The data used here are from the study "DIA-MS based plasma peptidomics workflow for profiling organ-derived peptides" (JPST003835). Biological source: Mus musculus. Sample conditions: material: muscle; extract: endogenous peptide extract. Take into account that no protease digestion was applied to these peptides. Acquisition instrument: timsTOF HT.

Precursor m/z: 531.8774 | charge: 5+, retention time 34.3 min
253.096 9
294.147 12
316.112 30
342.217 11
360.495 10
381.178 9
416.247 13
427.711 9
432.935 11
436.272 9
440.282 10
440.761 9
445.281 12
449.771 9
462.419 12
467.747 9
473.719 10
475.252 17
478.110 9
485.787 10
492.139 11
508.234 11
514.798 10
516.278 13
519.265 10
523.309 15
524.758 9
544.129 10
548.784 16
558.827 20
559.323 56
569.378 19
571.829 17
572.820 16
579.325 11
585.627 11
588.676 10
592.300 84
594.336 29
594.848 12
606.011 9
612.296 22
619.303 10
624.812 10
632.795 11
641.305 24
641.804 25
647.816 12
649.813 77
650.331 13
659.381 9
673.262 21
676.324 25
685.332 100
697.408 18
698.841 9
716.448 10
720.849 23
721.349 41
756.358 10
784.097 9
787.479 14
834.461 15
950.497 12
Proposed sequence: AEDIKKAIGAFAAADSFDHKKFFQ
Confidence in the match: strong, 90%
PTMs: none; Molecular formula: C123H183N31O35; Error: +0.5 ppm; Explained intensity: 43%; From protein: Parvalbumin alpha (Pvalb, P32848); Position in protein: 9-32; Species: Mus musculus
Annotation:
m/z 294.147: y2
m/z 316.112: b3
m/z 475.252: y7 2+
m/z 548.784: y8 2+
m/z 572.820: b11 2+
m/z 592.300: y9 2+
m/z 641.305: y10-NH3 2+
m/z 641.804: y10-NH3 2+ M+1
m/z 649.813: y10 2+
m/z 676.324: y11-H2O 2+
m/z 685.332: y11 2+
m/z 697.408: y5
m/z 720.849: y12 2+
m/z 756.358: y13 2+
m/z 834.461: y6